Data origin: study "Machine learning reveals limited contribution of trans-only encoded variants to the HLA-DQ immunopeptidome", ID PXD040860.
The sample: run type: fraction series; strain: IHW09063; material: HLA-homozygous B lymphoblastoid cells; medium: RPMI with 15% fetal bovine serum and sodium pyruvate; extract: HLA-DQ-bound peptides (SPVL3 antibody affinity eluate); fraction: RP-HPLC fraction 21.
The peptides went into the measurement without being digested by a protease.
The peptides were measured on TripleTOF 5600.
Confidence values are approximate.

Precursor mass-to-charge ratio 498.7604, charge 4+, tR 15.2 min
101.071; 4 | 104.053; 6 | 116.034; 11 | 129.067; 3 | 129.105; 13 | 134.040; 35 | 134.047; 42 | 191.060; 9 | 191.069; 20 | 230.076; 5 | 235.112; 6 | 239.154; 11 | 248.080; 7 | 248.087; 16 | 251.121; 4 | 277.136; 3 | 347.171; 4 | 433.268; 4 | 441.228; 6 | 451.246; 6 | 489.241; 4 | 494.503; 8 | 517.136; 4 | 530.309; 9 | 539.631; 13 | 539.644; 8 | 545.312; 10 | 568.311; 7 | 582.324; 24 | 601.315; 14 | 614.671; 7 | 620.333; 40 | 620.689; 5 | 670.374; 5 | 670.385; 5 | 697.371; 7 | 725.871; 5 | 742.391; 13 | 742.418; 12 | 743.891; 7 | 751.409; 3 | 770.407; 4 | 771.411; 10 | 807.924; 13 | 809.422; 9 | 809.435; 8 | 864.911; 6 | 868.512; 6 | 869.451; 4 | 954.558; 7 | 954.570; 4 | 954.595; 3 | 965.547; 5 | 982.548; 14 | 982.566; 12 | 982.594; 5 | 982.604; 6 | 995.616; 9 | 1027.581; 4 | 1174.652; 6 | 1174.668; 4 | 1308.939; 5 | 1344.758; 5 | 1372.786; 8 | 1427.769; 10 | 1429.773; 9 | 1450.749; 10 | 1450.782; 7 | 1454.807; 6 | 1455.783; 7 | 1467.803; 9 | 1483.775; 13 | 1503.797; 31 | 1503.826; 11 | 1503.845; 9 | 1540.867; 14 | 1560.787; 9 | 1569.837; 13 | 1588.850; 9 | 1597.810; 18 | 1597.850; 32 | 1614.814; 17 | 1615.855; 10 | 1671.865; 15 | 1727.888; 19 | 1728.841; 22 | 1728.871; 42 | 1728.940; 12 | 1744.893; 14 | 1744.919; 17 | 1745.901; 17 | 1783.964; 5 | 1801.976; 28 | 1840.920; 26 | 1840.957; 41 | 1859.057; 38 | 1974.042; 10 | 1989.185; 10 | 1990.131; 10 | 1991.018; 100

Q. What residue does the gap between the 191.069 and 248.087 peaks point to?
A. That is a gap of 57.018, so it matches glycine (G) (residue mass 57.021).

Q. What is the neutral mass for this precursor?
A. 1991.012 Da, from (m/z − 1.00728) × 4.

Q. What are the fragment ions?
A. Q immonium = 101.071 | M immonium = 104.053 | y(1)-H2O = 116.034 | y(1) = 134.047 | y(2) = 191.069 | y(3)-H2O = 230.076 | y(3) = 248.087 | y(5) = 489.241 | parent-NH3++++ = 494.503 | b(13)+++ = 539.631 | b(14)+++ = 582.324 | b(15)+++ = 601.315 | b(16)+++ = 620.333 | a(6) = 742.418 | b(12)-NH3++ = 743.891 | b(6) = 770.407 | b(7) = 869.451 | a(8) = 954.570 | b(8)-NH3 = 965.547 | b(8) = 982.566 | a(11) = 1344.758 | b(11) = 1372.786 | b(12) = 1503.797 | b(14)-NH3 = 1727.888 | b(14) = 1744.919 | b(14) M+1 = 1745.901 | b(15)-H2O = 1783.964 | b(15) = 1801.976 | b(16)-H2O = 1840.957 | b(16) = 1859.057

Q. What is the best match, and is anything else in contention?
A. NSKFHRVIKDFMIQGGD
Probability correct: 99%
Could also be: none

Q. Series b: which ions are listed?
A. b6, b7, b8, b11, b12, b13, b14, b15 and b16.

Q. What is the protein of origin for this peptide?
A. Peptidyl-prolyl cis-trans isomerase B (PPIB, P23284), residues 90 to 106.

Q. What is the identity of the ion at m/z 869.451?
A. Ion: b(7). m/z: 869.451. Corresponds to the first 7 residues (NSKFHRV), charge 1+.